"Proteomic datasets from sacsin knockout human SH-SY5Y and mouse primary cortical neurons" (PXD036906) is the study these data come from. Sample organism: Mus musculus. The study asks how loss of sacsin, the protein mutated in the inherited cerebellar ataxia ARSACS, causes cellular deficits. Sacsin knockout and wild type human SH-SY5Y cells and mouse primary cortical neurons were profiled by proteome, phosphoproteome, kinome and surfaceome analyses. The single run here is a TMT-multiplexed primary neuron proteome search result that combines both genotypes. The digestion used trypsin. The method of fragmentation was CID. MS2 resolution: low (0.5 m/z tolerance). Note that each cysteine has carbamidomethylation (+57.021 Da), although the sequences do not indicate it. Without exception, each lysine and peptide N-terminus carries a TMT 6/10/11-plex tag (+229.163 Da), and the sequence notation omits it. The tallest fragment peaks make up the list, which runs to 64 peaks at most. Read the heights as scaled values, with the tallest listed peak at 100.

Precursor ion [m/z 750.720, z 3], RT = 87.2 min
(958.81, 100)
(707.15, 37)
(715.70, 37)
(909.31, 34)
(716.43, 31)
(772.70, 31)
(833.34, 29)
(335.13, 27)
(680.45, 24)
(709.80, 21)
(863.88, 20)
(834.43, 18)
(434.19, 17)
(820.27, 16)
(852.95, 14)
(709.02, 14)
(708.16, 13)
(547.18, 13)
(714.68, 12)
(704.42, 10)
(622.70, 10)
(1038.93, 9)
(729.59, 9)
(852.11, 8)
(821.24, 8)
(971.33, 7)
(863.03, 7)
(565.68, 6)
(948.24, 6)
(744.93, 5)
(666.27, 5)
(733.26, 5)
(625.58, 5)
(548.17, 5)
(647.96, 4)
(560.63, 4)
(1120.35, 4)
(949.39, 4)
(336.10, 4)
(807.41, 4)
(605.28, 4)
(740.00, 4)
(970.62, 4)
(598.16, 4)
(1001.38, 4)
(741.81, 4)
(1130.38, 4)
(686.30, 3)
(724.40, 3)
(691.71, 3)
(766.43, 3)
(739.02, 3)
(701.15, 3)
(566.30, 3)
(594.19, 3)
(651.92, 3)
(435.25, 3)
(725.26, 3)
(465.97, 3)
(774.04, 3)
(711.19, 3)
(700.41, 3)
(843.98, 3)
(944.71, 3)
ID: YLVVEPAEGDGALCLVCR
Confidence: 0.99
Modifications: only the fixed ones | Formula: C95[13C]4H161N24[15N]O30S2 | Backbone bonds with an ion: 13 of 17 | Source protein: EPM2A-interacting protein 1 (Epm2aip1, Q8VEH5) | Position in protein: 26-43 | Organism: Mus musculus
Identified fragments:
m/z 335.13: y2
m/z 434.19: y3
m/z 435.25: y3 M+1
m/z 547.18: y4
m/z 548.17: y4 M+1
m/z 560.63: y10^2
m/z 605.28: b3
m/z 680.45: b11^2
m/z 686.30: b4-H2O
m/z 704.42: b4
m/z 707.15: y5
m/z 708.16: y5 M+1
m/z 709.80: y13^2
m/z 715.70: b12^2
m/z 772.70: b13^2
m/z 820.27: y6
m/z 821.24: y6 M+1
m/z 833.34: b5
m/z 834.43: b5 M+1
m/z 863.88: y16-H2O^2
m/z 909.31: b15^2
m/z 948.24: y8
m/z 949.39: y8 M+1
m/z 958.81: b16^2
m/z 1001.38: b7
m/z 1038.93: b17^2
m/z 1120.35: y10
m/z 1130.38: b8